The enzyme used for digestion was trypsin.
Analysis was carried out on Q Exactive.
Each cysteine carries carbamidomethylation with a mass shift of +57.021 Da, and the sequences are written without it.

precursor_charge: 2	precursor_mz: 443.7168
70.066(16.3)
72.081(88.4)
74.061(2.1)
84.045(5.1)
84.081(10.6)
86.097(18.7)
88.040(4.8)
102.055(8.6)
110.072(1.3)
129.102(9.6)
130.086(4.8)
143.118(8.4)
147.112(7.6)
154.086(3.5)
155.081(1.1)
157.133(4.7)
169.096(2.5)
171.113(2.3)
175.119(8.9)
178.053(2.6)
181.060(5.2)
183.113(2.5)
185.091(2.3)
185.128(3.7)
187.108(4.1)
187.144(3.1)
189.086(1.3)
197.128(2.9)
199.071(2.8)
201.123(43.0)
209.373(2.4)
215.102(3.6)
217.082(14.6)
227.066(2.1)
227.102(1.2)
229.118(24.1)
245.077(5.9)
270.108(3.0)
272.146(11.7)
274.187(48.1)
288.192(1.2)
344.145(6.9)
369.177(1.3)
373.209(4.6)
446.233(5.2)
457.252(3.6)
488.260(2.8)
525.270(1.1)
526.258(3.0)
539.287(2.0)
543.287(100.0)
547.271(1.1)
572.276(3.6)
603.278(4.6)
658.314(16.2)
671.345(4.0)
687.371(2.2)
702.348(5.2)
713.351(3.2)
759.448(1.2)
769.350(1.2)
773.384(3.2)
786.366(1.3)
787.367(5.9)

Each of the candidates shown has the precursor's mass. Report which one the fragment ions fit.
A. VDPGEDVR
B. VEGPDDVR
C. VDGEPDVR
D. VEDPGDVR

D, namely VEDPGDVR. The b and y ion matches total 5 for A, 5 for B, 4 for C and 8 for D.

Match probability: 99%
Peak annotations: 70.07 [Imm-P], 72.08 [Imm-V], 84.05 [Imm-E-H2O], 88.04 [Imm-D], 102.06 [Imm-E], 155.08 [internal-PG], 175.12 [y1], 187.11 [internal-DV-CO], 201.12 [a2], 215.10 [internal-DV], 217.08 [internal-ED-CO], 227.07 [internal-ED-H2O], 229.12 [b2], 245.08 [internal-ED], 270.11 [internal-DPG], 272.15 [y5²⁺], 274.19 [y2], 344.15 [b3], 369.18 [internal-PGDV], 446.23 [y4], 526.26 [y5-NH3], 543.29 [y5], 658.31 [y6], 769.35 [y7-H2O]